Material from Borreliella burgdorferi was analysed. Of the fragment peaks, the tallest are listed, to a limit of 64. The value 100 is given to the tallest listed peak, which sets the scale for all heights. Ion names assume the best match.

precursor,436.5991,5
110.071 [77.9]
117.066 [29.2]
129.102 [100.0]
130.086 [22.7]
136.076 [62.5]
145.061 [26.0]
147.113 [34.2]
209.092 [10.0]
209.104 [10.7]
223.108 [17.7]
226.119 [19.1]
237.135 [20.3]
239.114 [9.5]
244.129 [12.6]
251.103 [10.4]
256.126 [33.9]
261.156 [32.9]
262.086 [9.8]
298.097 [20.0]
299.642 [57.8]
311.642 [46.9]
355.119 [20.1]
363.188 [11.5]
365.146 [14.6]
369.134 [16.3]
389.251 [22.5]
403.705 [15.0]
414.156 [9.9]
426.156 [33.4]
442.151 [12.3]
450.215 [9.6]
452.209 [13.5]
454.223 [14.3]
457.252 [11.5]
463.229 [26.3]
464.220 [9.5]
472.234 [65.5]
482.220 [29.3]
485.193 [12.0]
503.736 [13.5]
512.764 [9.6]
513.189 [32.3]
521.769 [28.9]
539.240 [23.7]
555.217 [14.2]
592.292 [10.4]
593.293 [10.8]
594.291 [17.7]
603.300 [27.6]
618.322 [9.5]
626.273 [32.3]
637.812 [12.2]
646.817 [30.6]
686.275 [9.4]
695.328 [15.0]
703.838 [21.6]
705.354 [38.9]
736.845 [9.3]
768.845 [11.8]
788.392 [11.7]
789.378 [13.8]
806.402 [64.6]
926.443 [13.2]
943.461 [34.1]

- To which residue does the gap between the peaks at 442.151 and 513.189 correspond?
  The observed gap, 71.038, agrees with the residue mass of alanine (A), 71.037.

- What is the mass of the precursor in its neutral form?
  Neutral mass = 5 × (m/z − 1.00728) = 2177.959 Da.

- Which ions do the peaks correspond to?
  147.113 = y1 +K; 261.156 = y2 +N; 389.251 = y3 +K; 618.322 = y5 +ND; 705.354 = y6 +S; 806.402 = y7 +T; 403.705 = y7(2+); 943.461 = y8 +H; 472.234 = y8(2+); 521.769 = y9(2+) +V; 603.300 = y10(2+) +Y; 646.817 = y11(2+) +S; 703.838 = y12(2+) +N; 145.061 = b2 +SG; 442.151 = b4 +C[Carbamidomethyl]H; 513.189 = b5 +A; 626.273 = b6 +I; 129.102 = y1-18; 130.086 = y1-17; 244.129 = y2-17; 788.392 = y7-18; 789.378 = y7-17; 926.443 = y8-17; 463.229 = y8-18(2+); 512.764 = y9-18(2+); 594.291 = y10-18(2+); 637.812 = y11-18(2+); 695.328 = y12-17(2+); 768.845 = y13-17(2+); 117.066 = a2; 414.156 = a4; 485.193 = a5; 209.104 = internal-HA; 223.108 = internal-SY-28; 237.135 = internal-VH; 239.114 = internal-HT; 251.103 = internal-SY; 262.086 = internal-M[Oxidation]N; 298.097 = internal-C[Carbamidomethyl]H; 355.119 = internal-GC[Carbamidomethyl]H; 365.146 = internal-NSY; 369.134 = internal-C[Carbamidomethyl]HA; 426.156 = internal-GC[Carbamidomethyl]HA; 464.220 = internal-NSYV; 482.220 = internal-C[Carbamidomethyl]HAI; 110.071 = imm(H); 136.076 = imm(Y)

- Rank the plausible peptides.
  SGC[Carbamidomethyl]HAIM[Oxidation]NSYVHTSNDKNK - confident, 99%

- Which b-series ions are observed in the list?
  b2, b4, b5 and b6.

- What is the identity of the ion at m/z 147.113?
  The peak at m/z 147.113 is assigned to y1, which represents the last residue (K), charge 1+.